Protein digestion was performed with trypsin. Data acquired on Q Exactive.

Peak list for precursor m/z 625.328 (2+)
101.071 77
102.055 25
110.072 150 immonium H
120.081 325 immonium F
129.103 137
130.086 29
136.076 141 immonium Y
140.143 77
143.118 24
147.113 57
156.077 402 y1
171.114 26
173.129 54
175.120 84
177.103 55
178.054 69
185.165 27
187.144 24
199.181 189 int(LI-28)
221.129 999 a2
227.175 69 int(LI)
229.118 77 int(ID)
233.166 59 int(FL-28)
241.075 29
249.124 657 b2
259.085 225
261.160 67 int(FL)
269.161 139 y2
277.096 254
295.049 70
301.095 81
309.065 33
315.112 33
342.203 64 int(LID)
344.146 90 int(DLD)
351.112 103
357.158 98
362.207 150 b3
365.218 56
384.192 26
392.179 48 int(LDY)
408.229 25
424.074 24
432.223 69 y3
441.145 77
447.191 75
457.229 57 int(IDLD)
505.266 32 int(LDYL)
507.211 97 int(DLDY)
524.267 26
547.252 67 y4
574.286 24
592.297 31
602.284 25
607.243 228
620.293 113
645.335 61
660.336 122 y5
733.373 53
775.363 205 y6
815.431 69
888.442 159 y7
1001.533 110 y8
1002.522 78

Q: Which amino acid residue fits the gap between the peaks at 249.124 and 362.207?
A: The match is leucine or isoleucine (L/I): gap 113.083, residue mass 113.084.

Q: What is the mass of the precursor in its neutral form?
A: Take the m/z, subtract 1.00728, multiply what remains by 2, and you get 1248.641 Da.

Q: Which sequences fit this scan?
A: TFLIDLDYLH (secure, 99%)

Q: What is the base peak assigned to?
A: The peak at m/z 221.129 is assigned to a2, which represents the first 2 residues (TF), charge 1+, minus CO.

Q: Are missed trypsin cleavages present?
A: No missed cleavages.